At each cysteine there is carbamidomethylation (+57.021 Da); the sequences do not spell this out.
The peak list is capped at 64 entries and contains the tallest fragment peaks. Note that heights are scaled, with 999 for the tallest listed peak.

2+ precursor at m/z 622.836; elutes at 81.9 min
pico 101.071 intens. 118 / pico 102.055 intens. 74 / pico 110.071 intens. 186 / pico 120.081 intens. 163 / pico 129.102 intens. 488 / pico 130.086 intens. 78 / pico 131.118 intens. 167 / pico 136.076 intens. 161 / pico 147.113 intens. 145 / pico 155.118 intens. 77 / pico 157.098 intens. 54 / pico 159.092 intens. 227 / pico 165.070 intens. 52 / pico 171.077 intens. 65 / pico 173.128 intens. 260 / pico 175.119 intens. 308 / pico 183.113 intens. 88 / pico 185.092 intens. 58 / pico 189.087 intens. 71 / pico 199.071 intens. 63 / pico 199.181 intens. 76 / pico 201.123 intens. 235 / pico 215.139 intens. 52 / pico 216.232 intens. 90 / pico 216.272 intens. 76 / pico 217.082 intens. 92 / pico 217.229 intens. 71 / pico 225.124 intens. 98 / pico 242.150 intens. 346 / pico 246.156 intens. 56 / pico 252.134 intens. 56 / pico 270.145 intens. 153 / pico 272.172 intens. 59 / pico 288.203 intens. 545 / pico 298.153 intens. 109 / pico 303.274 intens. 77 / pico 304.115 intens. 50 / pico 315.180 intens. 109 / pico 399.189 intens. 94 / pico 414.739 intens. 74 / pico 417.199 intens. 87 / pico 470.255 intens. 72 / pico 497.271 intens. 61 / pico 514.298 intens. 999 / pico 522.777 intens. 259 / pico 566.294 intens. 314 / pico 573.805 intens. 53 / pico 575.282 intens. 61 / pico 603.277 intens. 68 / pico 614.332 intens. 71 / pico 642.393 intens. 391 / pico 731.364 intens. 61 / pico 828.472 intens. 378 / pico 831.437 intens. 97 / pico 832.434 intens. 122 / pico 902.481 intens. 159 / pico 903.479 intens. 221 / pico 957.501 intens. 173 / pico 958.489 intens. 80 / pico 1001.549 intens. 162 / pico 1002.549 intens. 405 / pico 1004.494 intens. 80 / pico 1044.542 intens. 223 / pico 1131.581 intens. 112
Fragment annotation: 147.113 is y1 | 642.393 is y5 | 828.472 is y6 | 414.739 is y6++ | 217.082 is b2 | 417.199 is b4 | 603.277 is b5 | 129.102 is y1-H2O | 130.086 is y1-NH3 | 199.071 is b2-H2O | 399.189 is b4-H2O | 189.087 is a2 | 575.282 is a5 | 102.055 is immonium E | 159.092 is immonium W
Proposed peptide: TDISWLREPK, probability 0.90
Mods: none; Chemical formula: C56H89N15O17; Theoretical neutral mass: 1243.6561 Da; Explained intensity: 24%; Organism: Homo sapiens; Precursor neutral mass: 1243.657 Da

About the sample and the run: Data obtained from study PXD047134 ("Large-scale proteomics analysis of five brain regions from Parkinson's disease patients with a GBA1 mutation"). The sample was taken from Homo sapiens. Experimental condition: material: brain tissue; clinical group: control. The proteins were cleaved with trypsin. Peptides were fragmented with HCD and the spectra were recorded on Q Exactive HF.